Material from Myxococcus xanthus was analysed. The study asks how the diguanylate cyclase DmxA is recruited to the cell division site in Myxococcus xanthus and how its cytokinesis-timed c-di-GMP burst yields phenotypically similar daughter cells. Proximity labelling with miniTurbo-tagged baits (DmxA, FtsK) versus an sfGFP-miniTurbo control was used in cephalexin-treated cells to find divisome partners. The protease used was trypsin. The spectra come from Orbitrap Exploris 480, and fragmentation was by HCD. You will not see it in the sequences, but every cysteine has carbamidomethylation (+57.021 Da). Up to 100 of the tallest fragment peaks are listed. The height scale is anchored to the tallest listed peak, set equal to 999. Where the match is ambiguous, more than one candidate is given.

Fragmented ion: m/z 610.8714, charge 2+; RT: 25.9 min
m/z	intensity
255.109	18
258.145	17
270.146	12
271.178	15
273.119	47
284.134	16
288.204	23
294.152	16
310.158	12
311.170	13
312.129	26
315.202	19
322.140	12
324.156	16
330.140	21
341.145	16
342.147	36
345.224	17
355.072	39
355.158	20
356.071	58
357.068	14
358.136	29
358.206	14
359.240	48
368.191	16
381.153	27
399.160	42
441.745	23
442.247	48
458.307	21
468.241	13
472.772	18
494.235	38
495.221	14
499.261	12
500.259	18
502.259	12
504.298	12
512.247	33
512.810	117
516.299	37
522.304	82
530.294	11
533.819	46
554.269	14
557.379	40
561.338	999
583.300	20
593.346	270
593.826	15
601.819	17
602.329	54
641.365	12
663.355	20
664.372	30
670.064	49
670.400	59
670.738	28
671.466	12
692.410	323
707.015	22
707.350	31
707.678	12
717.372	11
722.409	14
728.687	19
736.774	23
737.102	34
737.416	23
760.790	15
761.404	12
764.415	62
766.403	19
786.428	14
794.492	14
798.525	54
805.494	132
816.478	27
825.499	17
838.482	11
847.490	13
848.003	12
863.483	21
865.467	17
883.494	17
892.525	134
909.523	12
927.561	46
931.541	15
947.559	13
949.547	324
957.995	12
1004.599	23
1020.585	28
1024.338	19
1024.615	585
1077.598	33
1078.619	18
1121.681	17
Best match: VPPEQLVLAVR (0.99)
Modified residues: none
Elemental formula: C56H97N15O15
Matched intensity: 39%
Source protein: Methionine synthase (BHS09_09380, A0AAE6FXW4)
Protein's organism: Myxococcus xanthus
Stretches of unproven order: Q5-L6, V10-R11
Marked peaks: 324.156 is int. PPE, 345.224 is y3+, 355.158 is int. PEQ, 458.307 is y4+, 504.298 is y9-NH3++, 512.810 is y9++, 557.379 is y5+, 561.338 is y10++, 664.372 is b6+, 798.525 is y7+, 927.561 is y8+, 947.559 is b9+, 1024.615 is y9+, 1121.681 is y10+
Likely interfering peptide: GSGAGSLVAYALR, charge 2, m/z 611.33; its peaks: 273.119 is b4+, 288.204 is y2+, 330.140 is b5+, 359.240 is y3+, 522.304 is y4+, 692.410 is y6+, 805.494 is y7+, 892.525 is y8+, 949.547 is y9+, 1020.585 is y10+